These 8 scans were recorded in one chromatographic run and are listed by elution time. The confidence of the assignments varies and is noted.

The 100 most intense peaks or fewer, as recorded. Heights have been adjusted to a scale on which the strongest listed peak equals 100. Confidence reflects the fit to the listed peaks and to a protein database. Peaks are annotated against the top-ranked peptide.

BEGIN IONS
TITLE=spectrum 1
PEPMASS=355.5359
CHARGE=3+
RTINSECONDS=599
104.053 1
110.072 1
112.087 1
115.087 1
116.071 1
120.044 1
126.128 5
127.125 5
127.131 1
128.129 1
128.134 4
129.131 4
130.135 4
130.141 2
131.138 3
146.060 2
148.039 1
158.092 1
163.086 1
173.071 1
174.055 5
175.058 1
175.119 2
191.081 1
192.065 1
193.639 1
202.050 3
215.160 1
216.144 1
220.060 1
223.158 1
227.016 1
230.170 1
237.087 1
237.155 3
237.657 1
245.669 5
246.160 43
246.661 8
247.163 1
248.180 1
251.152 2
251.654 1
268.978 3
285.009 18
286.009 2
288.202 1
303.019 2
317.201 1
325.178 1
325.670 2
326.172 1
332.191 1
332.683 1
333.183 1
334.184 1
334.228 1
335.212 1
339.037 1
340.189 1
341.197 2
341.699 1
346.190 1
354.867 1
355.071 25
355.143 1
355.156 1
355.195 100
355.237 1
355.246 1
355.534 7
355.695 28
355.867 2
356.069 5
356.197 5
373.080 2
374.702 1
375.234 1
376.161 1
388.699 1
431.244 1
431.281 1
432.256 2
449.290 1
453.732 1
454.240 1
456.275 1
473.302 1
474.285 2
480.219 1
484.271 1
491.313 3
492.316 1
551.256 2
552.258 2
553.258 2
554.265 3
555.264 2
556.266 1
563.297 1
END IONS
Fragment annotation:
- 104.053: imm(M)
- 112.087: imm(R-17)
- 126.128: reporter ion
- 127.125: reporter ion
- 127.131: reporter ion
- 128.129: reporter ion
- 128.134: reporter ion
- 129.131: reporter ion
- 130.135: reporter ion
- 130.141: reporter ion
- 131.138: reporter ion
- 158.092: y1-17
- 175.119: y1
- 193.639: b1(2+)
- 230.170: intact tag
- 251.152: b2(2+)
- 251.654: b2(2+) 13C
- 288.202: y2
- 375.234: y3
- 388.699: b5(2+)
- 432.256: y4
- 473.302: a2
- 484.271: b2-17
- 563.297: y5
ID: [TMT6plex]-RDMGSIR at M+1 (confidence 80%) or other (confidence 20%)

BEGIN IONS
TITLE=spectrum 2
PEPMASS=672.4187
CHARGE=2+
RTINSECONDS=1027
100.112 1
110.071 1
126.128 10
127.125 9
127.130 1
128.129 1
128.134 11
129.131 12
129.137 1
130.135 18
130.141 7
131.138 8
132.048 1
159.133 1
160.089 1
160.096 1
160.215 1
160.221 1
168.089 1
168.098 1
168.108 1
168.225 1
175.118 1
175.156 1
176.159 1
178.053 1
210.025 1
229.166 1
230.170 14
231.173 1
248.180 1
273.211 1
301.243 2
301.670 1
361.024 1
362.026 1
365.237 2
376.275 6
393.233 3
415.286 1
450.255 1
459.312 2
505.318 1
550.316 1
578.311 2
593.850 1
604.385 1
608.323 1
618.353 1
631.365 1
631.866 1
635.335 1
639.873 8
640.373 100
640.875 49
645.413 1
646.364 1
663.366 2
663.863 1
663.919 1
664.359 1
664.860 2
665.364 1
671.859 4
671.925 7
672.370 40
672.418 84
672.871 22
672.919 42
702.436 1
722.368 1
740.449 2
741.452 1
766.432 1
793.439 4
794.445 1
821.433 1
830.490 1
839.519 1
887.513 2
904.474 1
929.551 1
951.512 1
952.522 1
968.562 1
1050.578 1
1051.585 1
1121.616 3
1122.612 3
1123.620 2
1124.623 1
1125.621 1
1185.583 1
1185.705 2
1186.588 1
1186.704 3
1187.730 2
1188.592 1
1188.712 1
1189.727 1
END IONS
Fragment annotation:
- 126.128: reporter ion
- 127.125: reporter ion
- 127.130: reporter ion
- 128.129: reporter ion
- 128.134: reporter ion
- 129.131: reporter ion
- 129.137: reporter ion
- 130.135: reporter ion
- 130.141: reporter ion
- 131.138: reporter ion
- 230.170: intact tag
- 231.173: intact tag 13C
- 376.275: y1
- 415.286: b2
- 505.318: y2
- 604.385: y3
- 672.418: p(2+)
- 672.919: p(2+) 13C
- 740.449: b5
- 741.452: b5 13C
- 839.519: b6
- 929.551: y6
- 968.562: b7
ID: K[TMT6plex]GPVEVEK[TMT6plex] (confidence 60%) or [TMT6plex]-KGPVEVEK[TMT6plex] (confidence 10%) or other (confidence 30%)
The doubt is over which residue is modified.

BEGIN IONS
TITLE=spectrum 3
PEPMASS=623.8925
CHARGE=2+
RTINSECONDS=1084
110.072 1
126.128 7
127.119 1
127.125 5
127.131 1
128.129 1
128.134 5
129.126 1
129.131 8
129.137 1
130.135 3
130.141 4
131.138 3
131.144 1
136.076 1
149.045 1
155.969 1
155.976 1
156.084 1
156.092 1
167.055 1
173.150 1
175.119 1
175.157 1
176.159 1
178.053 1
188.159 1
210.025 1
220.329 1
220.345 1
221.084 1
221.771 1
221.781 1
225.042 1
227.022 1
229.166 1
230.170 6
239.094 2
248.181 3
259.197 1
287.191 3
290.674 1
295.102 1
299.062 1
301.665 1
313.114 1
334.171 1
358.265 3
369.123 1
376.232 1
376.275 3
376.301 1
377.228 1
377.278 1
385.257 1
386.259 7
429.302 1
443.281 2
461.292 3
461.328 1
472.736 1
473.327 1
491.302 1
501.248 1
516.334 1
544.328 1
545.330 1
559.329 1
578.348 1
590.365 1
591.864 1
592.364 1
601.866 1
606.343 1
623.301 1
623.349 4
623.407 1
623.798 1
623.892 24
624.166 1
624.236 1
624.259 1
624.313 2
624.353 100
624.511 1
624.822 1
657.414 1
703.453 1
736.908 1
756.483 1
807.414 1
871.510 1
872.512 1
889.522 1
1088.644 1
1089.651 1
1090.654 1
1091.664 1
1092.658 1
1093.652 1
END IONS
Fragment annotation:
- 126.128: reporter ion
- 127.119: reporter ion
- 127.125: reporter ion
- 127.131: reporter ion
- 128.129: reporter ion
- 128.134: reporter ion
- 129.126: reporter ion
- 129.131: reporter ion
- 129.137: reporter ion
- 130.135: reporter ion
- 130.141: reporter ion
- 131.138: reporter ion
- 131.144: reporter ion
- 230.170: intact tag
- 358.265: y1-18
- 376.275: y1
- 377.278: y1 13C
- 429.302: b2
- 491.302: y2
- 516.334: a3
- 544.328: b3
- 545.330: b3 13C
- 590.365: y3
- 623.892: p(2+)
- 657.414: b4
- 703.453: y4
- 756.483: b5
- 871.510: b6
- 872.512: b6 13C
- 889.522: y6
ID: K[TMT6plex]ADLVDK[TMT6plex] (confidence 70%) or [TMT6plex]-KADLVDK[TMT6plex] (confidence 5%) or other (confidence 25%)
The doubt is over which residue is modified.

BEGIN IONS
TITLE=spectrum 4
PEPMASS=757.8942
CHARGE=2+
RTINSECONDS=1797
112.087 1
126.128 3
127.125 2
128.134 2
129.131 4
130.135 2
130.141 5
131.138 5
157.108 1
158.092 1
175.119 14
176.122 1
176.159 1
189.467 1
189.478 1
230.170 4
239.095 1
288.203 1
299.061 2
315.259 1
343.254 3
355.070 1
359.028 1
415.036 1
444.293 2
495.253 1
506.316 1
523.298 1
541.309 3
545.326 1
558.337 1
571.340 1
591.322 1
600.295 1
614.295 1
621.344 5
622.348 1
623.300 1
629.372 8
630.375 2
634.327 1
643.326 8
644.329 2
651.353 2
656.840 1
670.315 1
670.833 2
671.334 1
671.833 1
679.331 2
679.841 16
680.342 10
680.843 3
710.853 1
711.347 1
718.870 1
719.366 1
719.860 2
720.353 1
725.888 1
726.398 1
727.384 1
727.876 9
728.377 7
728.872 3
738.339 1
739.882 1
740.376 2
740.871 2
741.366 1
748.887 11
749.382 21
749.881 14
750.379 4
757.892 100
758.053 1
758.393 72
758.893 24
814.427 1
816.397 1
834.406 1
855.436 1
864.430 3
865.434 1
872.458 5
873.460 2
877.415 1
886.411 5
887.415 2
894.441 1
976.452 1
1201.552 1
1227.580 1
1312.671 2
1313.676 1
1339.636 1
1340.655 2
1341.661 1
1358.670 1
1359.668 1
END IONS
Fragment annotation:
- 112.087: imm(R-17)
- 126.128: reporter ion
- 127.125: reporter ion
- 128.134: reporter ion
- 129.131: reporter ion
- 130.135: reporter ion
- 130.141: reporter ion
- 131.138: reporter ion
- 157.108: y1-18
- 158.092: y1-17
- 175.119: y1
- 176.122: y1 13C
- 230.170: intact tag
- 288.203: y2
- 315.259: a1
- 343.254: b1
- 444.293: y4
- 506.316: b2
- 541.309: y5-17
- 558.337: y5
- 629.372: y6
- 630.375: y6 13C
- 643.326: b3
- 644.329: b3 13C
- 748.887: p-18(2+)
- 749.382: p-17(2+)
- 749.881: p-17(2+) 13C
- 750.379: p-17(2+) 13C2
- 757.892: p(2+)
- 758.393: p(2+) 13C
- 758.893: p(2+) 13C2
- 855.436: y8-17
- 872.458: y8
- 873.460: y8 13C
- 886.411: b5
- 887.415: b5 13C
- 1227.580: b9
- 1312.671: a10
- 1313.676: a10 13C
- 1340.655: b10
- 1341.661: b10 13C
ID: [TMT6plex]-LYDQDANGVLR with a sodium ion in place of a proton (+21.982 Da); the site is not settled (confidence 90%)

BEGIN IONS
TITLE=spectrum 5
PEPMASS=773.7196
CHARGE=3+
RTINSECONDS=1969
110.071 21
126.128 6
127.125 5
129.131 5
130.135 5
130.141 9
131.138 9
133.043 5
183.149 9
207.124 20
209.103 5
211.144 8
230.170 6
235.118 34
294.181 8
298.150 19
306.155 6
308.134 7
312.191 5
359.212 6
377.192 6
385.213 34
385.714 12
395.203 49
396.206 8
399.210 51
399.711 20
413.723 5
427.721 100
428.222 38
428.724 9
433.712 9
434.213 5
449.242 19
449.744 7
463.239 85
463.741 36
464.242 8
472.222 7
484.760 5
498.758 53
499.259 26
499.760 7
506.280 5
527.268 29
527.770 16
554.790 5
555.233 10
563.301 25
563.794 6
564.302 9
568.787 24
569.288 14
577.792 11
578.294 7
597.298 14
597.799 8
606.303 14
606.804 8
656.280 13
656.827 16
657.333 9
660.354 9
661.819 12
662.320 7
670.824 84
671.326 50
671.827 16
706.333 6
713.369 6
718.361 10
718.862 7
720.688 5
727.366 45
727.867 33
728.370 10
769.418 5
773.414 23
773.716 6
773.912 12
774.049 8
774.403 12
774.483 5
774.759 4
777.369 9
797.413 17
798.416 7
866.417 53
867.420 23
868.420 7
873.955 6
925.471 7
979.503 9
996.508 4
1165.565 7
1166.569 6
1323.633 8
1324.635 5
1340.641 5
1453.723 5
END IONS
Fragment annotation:
- 110.071: imm(H)
- 126.128: reporter ion
- 127.125: reporter ion
- 129.131: reporter ion
- 130.135: reporter ion
- 130.141: reporter ion
- 131.138: reporter ion
- 133.043: imm(C(cam))
- 183.149: int. LP-28
- 207.124: int. PH-28
- 209.103: int. HA
- 211.144: int. LP
- 230.170: intact tag
- 235.118: int. PH
- 294.181: int. PLT-18
- 298.150: y3
- 306.155: int. PHA
- 312.191: int. PLT
- 359.212: b1
- 377.192: y4-18
- 395.203: y4
- 396.206: y4 13C
- 399.210: b5(2+)
- 399.711: b5(2+) 13C
- 427.721: b6(2+)
- 428.222: b6(2+) 13C
- 428.724: b6(2+) 13C2
- 433.712: y8(2+)
- 434.213: int. PHGAA
- 463.239: b7(2+)
- 463.741: b7(2+) 13C
- 464.242: b7(2+) 13C2
- 472.222: int. PLTC[Carbamidomethyl]
- 498.758: b8(2+)
- 499.259: b8(2+) 13C
- 499.760: b8(2+) 13C2
- 506.280: b2
- 527.268: b9(2+)
- 527.770: b9(2+) 13C
- 555.233: y5
- 563.301: b3
- 564.302: b3 13C
- 568.787: b10-18(2+)
- 569.288: b10-18(2+) 13C
- 577.792: b10(2+)
- 578.294: b10(2+) 13C
- 597.298: b11-18(2+)
- 597.799: b11-18(2+) 13C
- 606.303: b11(2+)
- 606.804: b11(2+) 13C
- 656.280: y6
- 660.354: b4
- 661.819: b12-18(2+)
- 662.320: b12-18(2+) 13C
- 670.824: b12(2+)
- 671.326: b12(2+) 13C
- 671.827: b12(2+) 13C2
- 706.333: int. PLTC[Carbamidomethyl]PH
- 718.361: b13-18(2+)
- 718.862: b13-18(2+) 13C
- 727.366: b13(2+)
- 727.867: b13(2+) 13C
- 728.370: b13(2+) 13C2
- 769.418: a5
- 773.716: p(3+)
- 774.049: p(3+) 13C
- 797.413: b5
- 798.416: b5 13C
- 866.417: y8
- 867.420: y8 13C
- 868.420: y8 13C2
- 873.955: b16-18(2+)
- 925.471: b7
- 979.503: y9
- 996.508: b8
- 1165.565: y11
- 1166.569: y11 13C
- 1323.633: y13
- 1324.635: y13 13C
- 1340.641: b12
- 1453.723: b13
ID: [TMT6plex]-EFGPHGAAGTGELPLTC[Carbamidomethyl]PHAA (confidence 99%)
Precursor mass error: +2.3 ppm; Bond coverage: 17 of 20; Stretches of unproven order: P14-L15, H19-A21

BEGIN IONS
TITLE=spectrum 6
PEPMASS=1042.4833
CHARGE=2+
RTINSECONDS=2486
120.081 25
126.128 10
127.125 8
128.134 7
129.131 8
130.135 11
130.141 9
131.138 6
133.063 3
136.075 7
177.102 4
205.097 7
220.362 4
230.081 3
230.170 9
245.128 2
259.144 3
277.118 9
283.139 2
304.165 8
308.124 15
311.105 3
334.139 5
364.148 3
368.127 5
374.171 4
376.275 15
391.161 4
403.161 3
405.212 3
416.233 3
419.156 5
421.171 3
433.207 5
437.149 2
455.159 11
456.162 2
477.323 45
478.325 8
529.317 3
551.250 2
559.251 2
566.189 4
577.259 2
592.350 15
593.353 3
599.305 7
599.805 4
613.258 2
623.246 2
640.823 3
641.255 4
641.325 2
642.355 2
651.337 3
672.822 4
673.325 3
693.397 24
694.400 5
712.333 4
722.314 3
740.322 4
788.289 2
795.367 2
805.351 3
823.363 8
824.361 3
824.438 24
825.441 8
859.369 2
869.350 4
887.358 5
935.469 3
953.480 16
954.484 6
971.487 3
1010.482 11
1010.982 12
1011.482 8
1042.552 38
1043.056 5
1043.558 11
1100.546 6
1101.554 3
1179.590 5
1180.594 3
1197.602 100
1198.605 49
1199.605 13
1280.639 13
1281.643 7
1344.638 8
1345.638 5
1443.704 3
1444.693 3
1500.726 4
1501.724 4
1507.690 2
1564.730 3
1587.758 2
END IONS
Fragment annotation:
- 120.081: imm(F)
- 126.128: reporter ion
- 127.125: reporter ion
- 128.134: reporter ion
- 129.131: reporter ion
- 130.135: reporter ion
- 130.141: reporter ion
- 131.138: reporter ion
- 136.075: imm(Y)
- 177.102: int. GF-28
- 205.097: int. GF
- 230.170: intact tag
- 245.128: int. PF
- 277.118: int. FE
- 304.165: b3
- 308.124: int. SGY
- 311.105: int. YM[Oxidation]
- 334.139: int. GFE
- 364.148: int. FES
- 368.127: int. GYM[Oxidation]
- 374.171: int. PFE
- 376.275: y1
- 405.212: a4
- 421.171: int. GFES
- 433.207: b4
- 455.159: int. SGYM[Oxidation]
- 456.162: int. SGYM[Oxidation] 13C
- 477.323: y2
- 478.325: y2 13C
- 559.251: b6-18
- 577.259: b6
- 592.350: y3
- 593.353: y3 13C
- 599.305: y8(2+)
- 599.805: y8(2+) 13C
- 640.823: y9-64(2+)
- 641.325: y9-64(2+) 13C
- 672.822: y9(2+)
- 673.325: y9(2+) 13C
- 693.397: y4
- 694.400: y4 13C
- 712.333: a7
- 722.314: b7-18
- 740.322: b7
- 823.363: b8-64
- 824.361: b8-64 13C
- 824.438: y5
- 825.441: y5 13C
- 859.369: a8
- 869.350: b8-18
- 887.358: b8
- 935.469: y6-18
- 953.480: y6
- 954.484: y6 13C
- 1010.482: p-64(2+)
- 1010.982: p-64(2+) 13C
- 1011.482: p-64(2+) 13C2
- 1100.546: y7
- 1101.554: y7 13C
- 1179.590: y8-18
- 1180.594: y8-18 13C
- 1197.602: y8
- 1198.605: y8 13C
- 1199.605: y8 13C2
- 1280.639: y9-64
- 1281.643: y9-64 13C
- 1344.638: y9
- 1345.638: y9 13C
- 1443.704: y10-64
- 1500.726: y11-64
- 1501.724: y11-64 13C
- 1507.690: y10
- 1564.730: y11
- 1587.758: y12-64
ID: VGFESGYM[Oxidation]PFEMTDTK[TMT6plex] (confidence 99%)
Precursor mass error: +1.9 ppm; Bond coverage: 13 of 15; Stretches of unproven order: V1-F3

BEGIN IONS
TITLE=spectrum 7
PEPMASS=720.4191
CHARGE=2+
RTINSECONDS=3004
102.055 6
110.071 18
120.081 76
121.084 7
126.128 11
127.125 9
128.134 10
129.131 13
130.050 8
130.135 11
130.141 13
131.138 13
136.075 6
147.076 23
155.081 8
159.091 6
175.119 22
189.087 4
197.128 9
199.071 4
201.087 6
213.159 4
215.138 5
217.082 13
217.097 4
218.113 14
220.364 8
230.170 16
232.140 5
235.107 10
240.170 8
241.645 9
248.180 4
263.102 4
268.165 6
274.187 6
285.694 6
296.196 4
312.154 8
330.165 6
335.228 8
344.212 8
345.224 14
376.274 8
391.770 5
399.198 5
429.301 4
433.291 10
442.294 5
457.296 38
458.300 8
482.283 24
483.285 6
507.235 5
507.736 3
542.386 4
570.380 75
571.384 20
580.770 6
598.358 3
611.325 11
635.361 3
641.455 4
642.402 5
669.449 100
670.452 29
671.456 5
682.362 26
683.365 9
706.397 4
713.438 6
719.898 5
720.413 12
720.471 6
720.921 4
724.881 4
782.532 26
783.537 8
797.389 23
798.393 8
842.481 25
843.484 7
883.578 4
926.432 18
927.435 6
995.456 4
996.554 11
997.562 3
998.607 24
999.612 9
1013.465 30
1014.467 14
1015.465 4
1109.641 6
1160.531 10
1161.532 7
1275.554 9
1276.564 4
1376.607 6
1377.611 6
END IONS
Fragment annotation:
- 102.055: imm(E)
- 126.128: reporter ion
- 127.125: reporter ion
- 128.134: reporter ion
- 129.131: reporter ion
- 130.135: reporter ion
- 130.141: reporter ion
- 131.138: reporter ion
- 147.076: y1
- 201.087: y2-17
- 218.113: y2
- 230.170: intact tag
- 598.358: y6
- 642.402: b4
- 713.438: b5
- 720.413: p(2+)
- 720.921: p(2+) 13C
- 842.481: b6
- 843.484: b6 13C
- 996.554: b8
- 997.562: b8 13C
- 1109.641: b9
ID: [TMT6plex]-LGEIAEPGILAQ (confidence 90%)
Precursor mass error: +0.1 ppm; Bond coverage: 7 of 11; Stretches of unproven order: L1-I4, P7-G8

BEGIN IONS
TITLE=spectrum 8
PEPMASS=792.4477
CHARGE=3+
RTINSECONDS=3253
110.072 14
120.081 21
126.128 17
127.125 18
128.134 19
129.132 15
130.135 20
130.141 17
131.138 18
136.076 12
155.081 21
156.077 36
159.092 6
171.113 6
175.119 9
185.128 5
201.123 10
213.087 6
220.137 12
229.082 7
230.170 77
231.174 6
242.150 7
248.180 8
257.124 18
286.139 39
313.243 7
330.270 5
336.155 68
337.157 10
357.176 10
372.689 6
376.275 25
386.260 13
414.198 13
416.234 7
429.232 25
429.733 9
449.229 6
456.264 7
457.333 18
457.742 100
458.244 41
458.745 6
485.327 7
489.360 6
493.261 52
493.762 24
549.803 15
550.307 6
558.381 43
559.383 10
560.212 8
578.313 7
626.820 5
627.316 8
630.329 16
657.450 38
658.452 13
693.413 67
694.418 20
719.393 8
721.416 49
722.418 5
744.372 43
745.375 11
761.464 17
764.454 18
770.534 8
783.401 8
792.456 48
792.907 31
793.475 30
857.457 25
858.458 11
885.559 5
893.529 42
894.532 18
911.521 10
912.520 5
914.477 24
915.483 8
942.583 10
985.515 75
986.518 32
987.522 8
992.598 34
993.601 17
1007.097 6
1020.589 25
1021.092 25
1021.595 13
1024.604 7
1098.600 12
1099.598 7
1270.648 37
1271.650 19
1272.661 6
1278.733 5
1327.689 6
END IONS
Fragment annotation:
- 126.128: reporter ion
- 127.125: reporter ion
- 128.134: reporter ion
- 129.132: reporter ion
- 130.135: reporter ion
- 130.141: reporter ion
- 131.138: reporter ion
- 136.076: imm(Y)
- 230.170: intact tag
- 231.174: intact tag 13C
- 242.150: int. LGA
- 286.139: int. LGD
- 336.155: y3
- 337.157: y3 13C
- 357.176: int. ALGD
- 416.234: b2
- 429.232: int. DIVT
- 558.381: int. TVK[TMT6plex]
- 559.383: int. TVK[TMT6plex] 13C
- 630.329: b4
- 657.450: int. VTVK[TMT6plex]
- 658.452: int. VTVK[TMT6plex] 13C
- 693.413: y4
- 694.418: y4 13C
- 744.372: b5
- 745.375: b5 13C
- 857.457: b6
- 858.458: b6 13C
- 893.529: y6
- 894.532: y6 13C
- 914.477: b7
- 915.483: b7 13C
- 985.515: b8
- 986.518: b8 13C
- 987.522: b8 13C2
- 992.598: y7
- 993.601: y7 13C
- 1020.589: b16(2+)
- 1021.092: b16(2+) 13C
- 1021.595: b16(2+) 13C2
- 1098.600: b9
- 1099.598: b9 13C
- 1270.648: b11
- 1271.650: b11 13C
- 1272.661: b11 13C2
ID: [TMT6plex]-ADVDNLGALGDIVTVK[TMT6plex]PGY (confidence 99%)
Precursor mass error: +2.6 ppm; Bond coverage: 12 of 18; Stretches of unproven order: A1-D2, V3-D4, G10-D11, T14-V15, P17-Y19

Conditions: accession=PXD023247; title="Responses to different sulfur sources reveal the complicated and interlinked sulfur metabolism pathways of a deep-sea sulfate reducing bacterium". Taxonomy: Oceanidesulfovibrio marinus. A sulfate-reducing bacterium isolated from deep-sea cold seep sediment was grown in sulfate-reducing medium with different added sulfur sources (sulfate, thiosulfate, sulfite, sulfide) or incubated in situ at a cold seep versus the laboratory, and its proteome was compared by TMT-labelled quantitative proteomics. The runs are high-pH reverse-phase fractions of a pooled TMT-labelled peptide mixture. Sample conditions: run type: fraction series; strain: CS1; material: cells. Peptides were produced with trypsin as the protease. Spectra were acquired by HCD fragmentation; the instrument was Q Exactive Plus.